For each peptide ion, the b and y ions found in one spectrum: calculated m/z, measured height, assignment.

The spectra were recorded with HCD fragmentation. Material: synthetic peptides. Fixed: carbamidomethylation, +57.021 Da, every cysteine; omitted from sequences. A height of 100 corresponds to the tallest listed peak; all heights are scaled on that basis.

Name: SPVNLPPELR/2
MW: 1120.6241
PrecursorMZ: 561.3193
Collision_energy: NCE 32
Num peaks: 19
175.119 4 y1
185.092 18 b2
284.160 10 b3
288.203 14 y2
306.179 5 y5++
362.721 1 y6++
398.203 22 b4
417.246 1 y3
511.287 11 b5
514.298 8 y4
517.803 3 y9++
608.340 1 b6
611.351 100 y5
724.435 15 y6
834.436 1 b8
838.478 32 y7
937.547 11 y8
947.520 1 b9
1034.599 1 y9

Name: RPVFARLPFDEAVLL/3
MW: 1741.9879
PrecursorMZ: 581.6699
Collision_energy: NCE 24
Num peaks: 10
132.102 12 y1
245.186 18 y2
344.254 1 y3
542.824 1 b9++
600.338 3 b10++
664.859 5 b11++
700.378 24 b12++
727.436 1 b6
749.912 100 b13++
806.454 50 b14++

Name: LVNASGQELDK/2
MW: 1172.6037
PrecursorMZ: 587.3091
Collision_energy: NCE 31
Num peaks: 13
147.113 18 y1
213.160 41 b2
262.140 8 y2
327.203 18 b3
375.224 4 y3
398.240 3 b4
504.266 8 y4
530.767 6 y10++
689.346 24 y6
776.378 52 y7
847.416 34 y8
961.458 100 y9
1060.527 4 y10

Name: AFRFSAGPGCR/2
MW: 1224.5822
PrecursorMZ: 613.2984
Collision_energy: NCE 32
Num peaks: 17
175.119 60 y1
219.113 27 b2
335.150 5 y2
375.214 44 b3
489.224 26 y4
504.246 19 y9++
522.282 9 b4
546.245 50 y5
577.780 9 y10++
609.314 14 b5
617.282 40 y6
680.352 24 b6
704.314 64 y7
737.373 63 b7
851.383 100 y8
891.447 32 b9
1051.478 16 b10

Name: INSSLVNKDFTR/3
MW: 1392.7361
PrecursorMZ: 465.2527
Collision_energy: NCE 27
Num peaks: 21
175.119 4 y1
228.134 11 b2
276.167 1 y2
315.166 1 b3
333.682 1 y5++
390.704 5 y6++
402.198 2 b4
423.235 11 y3
440.238 8 y7++
496.780 11 y8++
515.282 1 b5
538.262 10 y4
540.296 15 y9++
583.812 70 y10++
610.320 1 b11++
640.833 100 y11++
666.357 6 y5
780.400 21 y6
879.468 14 y7
992.552 4 y8
1079.584 3 y9